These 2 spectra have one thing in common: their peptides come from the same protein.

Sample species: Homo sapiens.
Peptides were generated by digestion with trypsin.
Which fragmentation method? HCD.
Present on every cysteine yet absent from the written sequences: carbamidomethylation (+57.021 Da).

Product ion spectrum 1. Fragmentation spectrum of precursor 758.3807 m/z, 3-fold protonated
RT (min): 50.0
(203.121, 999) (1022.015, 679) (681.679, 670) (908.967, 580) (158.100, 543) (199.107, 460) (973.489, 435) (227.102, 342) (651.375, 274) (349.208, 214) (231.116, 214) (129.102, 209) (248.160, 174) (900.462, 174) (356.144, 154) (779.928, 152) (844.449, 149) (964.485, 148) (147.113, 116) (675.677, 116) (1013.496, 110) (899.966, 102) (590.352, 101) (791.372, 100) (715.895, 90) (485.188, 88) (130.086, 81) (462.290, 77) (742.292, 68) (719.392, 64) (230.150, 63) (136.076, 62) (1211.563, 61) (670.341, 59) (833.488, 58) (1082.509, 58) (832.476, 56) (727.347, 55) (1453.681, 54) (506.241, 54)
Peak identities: 147.113: y1, 248.160: y2, 349.208: y3, 462.290: y4, 590.352: y5, 719.392: y6, 832.476: y7, 651.375: y11(2+), 715.895: y12(2+), 779.928: y13(2+), 844.449: y14(2+), 908.967: y15(2+), 973.489: y16(2+), 1022.015: y17(2+), 681.679: y17(3+), 231.116: b2, 1013.496: b17(2+), 129.102: y1-H2O, 130.086: y1-NH3, 230.150: y2-H2O, 899.966: y15-H2O(2+), 900.462: y15-NH3(2+), 964.485: y16-H2O(2+), 203.121: a2, 199.107: int PE-CO, 227.102: int PE, 356.144: int PEE, 485.188: int PEEE, 742.292: int PEEEQE
Leading candidate: MVPEEEQELRAQ[Deamidated]LEQLTTK (very high, 98%)

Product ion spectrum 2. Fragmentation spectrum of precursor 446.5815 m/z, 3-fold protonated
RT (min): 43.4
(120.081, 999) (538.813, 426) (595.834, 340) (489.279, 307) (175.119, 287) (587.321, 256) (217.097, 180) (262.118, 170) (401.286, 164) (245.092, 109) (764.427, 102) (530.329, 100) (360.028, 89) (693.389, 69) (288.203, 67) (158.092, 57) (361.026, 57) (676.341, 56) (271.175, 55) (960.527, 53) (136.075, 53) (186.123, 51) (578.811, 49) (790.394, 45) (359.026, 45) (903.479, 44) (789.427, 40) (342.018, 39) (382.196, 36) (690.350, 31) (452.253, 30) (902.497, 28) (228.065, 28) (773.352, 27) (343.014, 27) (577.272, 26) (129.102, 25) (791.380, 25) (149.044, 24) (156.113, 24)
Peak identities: 175.119: y1, 288.203: y2, 401.286: y3, 530.329: y4, 693.389: y5, 764.427: y6, 489.279: y8(2+), 538.813: y9(2+), 595.834: y10(2+), 262.118: b2, 158.092: y1-NH3, 271.175: y2-NH3, 452.253: y7-NH3(2+), 960.527: y8-NH3, 587.321: y10-NH3(2+), 245.092: b2-NH3, 790.394: b7-H2O, 791.380: b7-NH3, 120.081: immonium F, 136.075: immonium Y
Leading candidate: FNVGRAYELLR (very high, 99%)

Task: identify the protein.
Retinaldehyde-binding protein 1 (RLBP1, P12271).

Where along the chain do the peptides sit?
MVPEEEQELRAQLEQLTTK (10-28), FNVGRAYELLR (105-115).

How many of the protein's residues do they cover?
Together they cover 30 out of 317 residues (9%).